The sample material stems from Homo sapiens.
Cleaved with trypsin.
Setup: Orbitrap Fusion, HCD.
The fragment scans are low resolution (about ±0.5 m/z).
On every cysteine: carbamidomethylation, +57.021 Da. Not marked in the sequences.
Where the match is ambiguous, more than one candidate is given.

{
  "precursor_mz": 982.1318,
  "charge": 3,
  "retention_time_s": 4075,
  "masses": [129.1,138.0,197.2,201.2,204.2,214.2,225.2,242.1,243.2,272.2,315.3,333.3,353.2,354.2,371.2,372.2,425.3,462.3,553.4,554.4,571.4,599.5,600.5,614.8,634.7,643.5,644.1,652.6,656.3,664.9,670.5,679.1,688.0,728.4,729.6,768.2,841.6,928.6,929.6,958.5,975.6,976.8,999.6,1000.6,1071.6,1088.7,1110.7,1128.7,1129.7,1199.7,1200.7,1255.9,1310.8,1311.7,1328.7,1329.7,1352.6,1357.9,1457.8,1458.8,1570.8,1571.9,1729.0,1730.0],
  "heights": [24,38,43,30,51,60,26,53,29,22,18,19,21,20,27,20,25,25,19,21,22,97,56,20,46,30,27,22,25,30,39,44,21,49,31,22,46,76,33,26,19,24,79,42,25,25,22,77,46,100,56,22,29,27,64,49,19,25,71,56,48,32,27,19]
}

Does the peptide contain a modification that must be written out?
Yes, specifically oxidation on M7.

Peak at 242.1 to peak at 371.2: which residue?
The spacing of 129.1 matches glutamate (E), whose residue mass is 129.0.

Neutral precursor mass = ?
With 1.00728 as the proton mass, (m/z − 1.00728) × 3 = 2943.374 Da.

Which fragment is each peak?
y2: 204.2
y3: 333.3
y4: 462.3
y5: 599.5
y6: 728.4
y7: 841.6
y8: 928.6
y9: 999.6
y10: 1128.7
y11: 1199.7
y12: 1328.7
y12^2+: 664.9
y13: 1457.8
y14: 1570.8
y16: 1729.0
y24^2+: 1352.6
b2: 242.1
b3: 371.2
b5: 571.4
b8: 975.6
b9: 1088.7
b11^2+: 652.6
b12^2+: 688.0
y1-H2O: 129.1
y3-H2O: 315.3
y10-H2O: 1110.7
y12-H2O: 1310.8
b2-NH3: 225.2
b4-NH3: 425.3
b5-H2O: 553.4
b5-NH3: 554.4
b8-NH3: 958.5
b9-NH3: 1071.6
a2: 214.2
y8 13C: 929.6
y9 13C: 1000.6
y10 13C: 1129.7
y11 13C: 1200.7
y12-H2O 13C: 1311.7
y12 13C: 1329.7
y13 13C: 1458.8
y14 13C: 1571.9
y16 13C: 1730.0

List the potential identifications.
QLEAEKM[Oxidation]ELQSALEEAEASLEHEEGK
Confidence in the match: very high, 99%

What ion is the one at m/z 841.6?
m/z 841.6 is y7: the last 7 residues (LEHEEGK), charge 1+.

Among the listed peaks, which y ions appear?
y2, y3, y4, y5, y6, y7, y8, y9, y10, y11, y12, y13, y14, y16 and y24.

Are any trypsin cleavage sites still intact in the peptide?
The number of missed sites is 1: after K6.